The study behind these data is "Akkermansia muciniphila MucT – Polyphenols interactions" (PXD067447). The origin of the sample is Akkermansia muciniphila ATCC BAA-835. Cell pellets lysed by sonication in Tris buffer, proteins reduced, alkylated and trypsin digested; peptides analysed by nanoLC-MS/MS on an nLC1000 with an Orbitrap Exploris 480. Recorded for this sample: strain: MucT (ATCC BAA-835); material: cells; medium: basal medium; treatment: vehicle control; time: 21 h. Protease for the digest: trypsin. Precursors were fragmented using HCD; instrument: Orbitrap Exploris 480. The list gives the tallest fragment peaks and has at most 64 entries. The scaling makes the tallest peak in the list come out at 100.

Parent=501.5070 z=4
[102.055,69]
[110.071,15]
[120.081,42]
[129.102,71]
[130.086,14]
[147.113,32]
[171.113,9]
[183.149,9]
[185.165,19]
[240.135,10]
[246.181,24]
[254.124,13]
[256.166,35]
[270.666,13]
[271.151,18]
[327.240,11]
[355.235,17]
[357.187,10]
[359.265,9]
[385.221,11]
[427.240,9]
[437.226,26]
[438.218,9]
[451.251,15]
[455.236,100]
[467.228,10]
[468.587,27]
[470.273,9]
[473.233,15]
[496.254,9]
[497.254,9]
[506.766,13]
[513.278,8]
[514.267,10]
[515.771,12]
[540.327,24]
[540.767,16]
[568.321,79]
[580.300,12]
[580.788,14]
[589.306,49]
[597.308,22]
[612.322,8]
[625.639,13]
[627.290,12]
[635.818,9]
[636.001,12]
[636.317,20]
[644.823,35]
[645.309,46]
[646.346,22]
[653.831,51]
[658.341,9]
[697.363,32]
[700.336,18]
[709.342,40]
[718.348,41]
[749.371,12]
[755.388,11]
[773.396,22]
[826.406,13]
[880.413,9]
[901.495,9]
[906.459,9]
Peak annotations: 147.11: y1 +K; 385.22: y3 +TH; 514.27: y4 +E; 645.31: y5 +M; 773.40: y6 +K; 901.50: y7 +K; 451.25: y7²⁺; 515.77: y8²⁺ +E; 589.31: y9²⁺ +F; 653.83: y10²⁺ +E; 718.35: y11²⁺ +E; 271.15: b2 +NR; 455.24: b4 +PS; 568.32: b5 +L; 697.36: b6 +E; 826.41: b7 +E; 497.25: b12³⁺; 129.10: y1-H2O; 130.09: y1-NH3; 496.25: y4-H2O; 627.29: y5-H2O; 755.39: y6-H2O; 506.77: y8-H2O²⁺; 580.30: y9-H2O²⁺; 580.79: y9-NH3²⁺; 644.82: y10-H2O²⁺; 709.34: y11-H2O²⁺; 254.12: b2-NH3; 437.23: b4-H2O; 427.24: a4; 540.33: a5; 102.06: E immonium; 110.07: H immonium; 120.08: F immonium
First choice: NRPSLEEFEKKMETHK - 99%
Modified residues: none; Molecular formula: C86H139N25O28S; Precursor mass error: +2.3 ppm; Matched intensity: 70%; Backbone bonds with an ion: 12 of 15; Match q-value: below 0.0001; Observed mass: 2001.999 Da; Order not shown by the fragments: N1-R2, P3-S4, T14-H15